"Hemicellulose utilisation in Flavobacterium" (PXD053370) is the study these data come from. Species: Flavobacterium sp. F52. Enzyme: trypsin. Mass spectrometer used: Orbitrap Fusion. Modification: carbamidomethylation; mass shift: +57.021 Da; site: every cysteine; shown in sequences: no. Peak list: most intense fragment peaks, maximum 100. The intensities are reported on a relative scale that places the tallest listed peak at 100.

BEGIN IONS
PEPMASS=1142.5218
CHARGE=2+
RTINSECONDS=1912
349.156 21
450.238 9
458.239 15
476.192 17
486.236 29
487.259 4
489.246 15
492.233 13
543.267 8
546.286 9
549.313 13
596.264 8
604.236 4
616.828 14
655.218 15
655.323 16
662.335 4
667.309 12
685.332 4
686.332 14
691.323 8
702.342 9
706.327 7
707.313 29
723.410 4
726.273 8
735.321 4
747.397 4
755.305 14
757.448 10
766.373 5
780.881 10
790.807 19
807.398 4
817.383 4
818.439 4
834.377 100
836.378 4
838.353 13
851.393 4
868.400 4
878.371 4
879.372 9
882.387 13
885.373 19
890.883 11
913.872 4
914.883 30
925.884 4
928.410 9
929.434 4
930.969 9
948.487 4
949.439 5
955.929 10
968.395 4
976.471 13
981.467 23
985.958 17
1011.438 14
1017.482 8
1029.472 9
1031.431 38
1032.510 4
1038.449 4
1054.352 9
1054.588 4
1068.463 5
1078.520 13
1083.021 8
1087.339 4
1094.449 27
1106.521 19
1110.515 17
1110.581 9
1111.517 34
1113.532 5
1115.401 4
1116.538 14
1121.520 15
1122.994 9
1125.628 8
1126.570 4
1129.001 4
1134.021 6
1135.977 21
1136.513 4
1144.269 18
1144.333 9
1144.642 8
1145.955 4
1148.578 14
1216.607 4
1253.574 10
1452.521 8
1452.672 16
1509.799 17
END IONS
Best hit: MPSAVGYQPTLATEMGAM[Oxidation]QER
Confidence in the match: 70%
Other candidates: MPSAVGYQPTLATEM[Oxidation]GAMQER [20%]
The fragments leave the site open.
Neutral mass: 2283.029 Da
Fragment annotation (top candidate): y6 (707.313), y7 (838.353), y9 (1068.463), y17++ (949.439), b5 (486.236), b6 (543.267), b7 (706.327), b8 (834.377), b12 (1216.607), a5 (458.239), precursor-NH3++ (1134.021)